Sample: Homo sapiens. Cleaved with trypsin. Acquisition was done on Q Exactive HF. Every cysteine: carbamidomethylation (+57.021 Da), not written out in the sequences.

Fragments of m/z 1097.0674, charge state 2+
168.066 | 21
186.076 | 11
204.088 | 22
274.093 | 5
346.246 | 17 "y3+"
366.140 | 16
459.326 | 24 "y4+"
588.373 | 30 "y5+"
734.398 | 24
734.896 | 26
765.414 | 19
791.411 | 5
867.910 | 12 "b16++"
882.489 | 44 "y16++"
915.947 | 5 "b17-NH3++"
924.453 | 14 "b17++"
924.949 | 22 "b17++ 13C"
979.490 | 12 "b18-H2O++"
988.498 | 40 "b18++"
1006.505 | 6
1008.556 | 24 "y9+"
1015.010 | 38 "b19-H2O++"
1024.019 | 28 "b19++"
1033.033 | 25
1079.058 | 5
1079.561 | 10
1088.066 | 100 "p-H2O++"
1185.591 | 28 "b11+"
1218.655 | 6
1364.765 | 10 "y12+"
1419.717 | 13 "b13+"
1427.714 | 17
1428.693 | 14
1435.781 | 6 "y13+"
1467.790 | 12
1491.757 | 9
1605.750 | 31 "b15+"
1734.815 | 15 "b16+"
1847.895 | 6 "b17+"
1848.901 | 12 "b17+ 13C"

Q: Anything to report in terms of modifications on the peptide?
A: No, none.

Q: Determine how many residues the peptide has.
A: Its length is 20 residues.

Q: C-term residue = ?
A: Residue: lysine (K).

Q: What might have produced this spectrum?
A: ENADSLQASLRPHADELKAK (0.99)